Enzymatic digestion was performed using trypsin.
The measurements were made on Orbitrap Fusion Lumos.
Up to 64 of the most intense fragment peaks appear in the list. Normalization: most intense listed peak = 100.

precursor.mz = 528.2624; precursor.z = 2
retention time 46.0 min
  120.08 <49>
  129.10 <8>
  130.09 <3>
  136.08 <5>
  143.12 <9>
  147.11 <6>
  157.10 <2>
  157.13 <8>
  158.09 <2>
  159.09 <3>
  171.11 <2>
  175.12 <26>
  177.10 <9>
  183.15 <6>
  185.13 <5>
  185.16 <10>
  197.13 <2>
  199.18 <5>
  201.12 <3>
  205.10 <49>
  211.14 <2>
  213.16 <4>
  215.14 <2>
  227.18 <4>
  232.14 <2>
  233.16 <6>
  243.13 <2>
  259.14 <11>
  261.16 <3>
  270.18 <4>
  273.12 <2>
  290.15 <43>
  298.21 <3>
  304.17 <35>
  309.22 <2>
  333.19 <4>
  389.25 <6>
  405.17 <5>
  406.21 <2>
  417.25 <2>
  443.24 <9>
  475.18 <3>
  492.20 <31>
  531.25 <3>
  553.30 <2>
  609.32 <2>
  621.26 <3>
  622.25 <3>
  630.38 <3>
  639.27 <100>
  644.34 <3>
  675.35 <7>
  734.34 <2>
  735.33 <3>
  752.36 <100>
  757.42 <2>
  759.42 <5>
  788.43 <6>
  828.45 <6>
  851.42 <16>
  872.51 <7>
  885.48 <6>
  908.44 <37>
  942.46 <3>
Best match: FGVLFSDDR, 99%
Calculated mass: 1054.5084 Da; Explained intensity: 79%; Measured neutral mass: 1054.510 Da
Ion assignments: 120.08 imm F, 129.10 internal-GV-CO, 157.10 internal-GV, 158.09 y1-NH3, 175.12 y1, 177.10 a2, 185.16 internal-VL-CO, 205.10 b2, 213.16 internal-VL, 233.16 internal-LF-CO, 261.16 internal-LF, 270.18 internal-GVL, 273.12 y2-NH3, 290.15 y2, 304.17 b3, 389.25 a4, 405.17 y3, 417.25 b4, 475.18 y4-NH3, 492.20 y4, 621.26 y5-H2O, 622.25 y5-NH3, 639.27 y5, 734.34 y6-H2O, 735.33 y6-NH3, 752.36 y6, 851.42 y7, 908.44 y8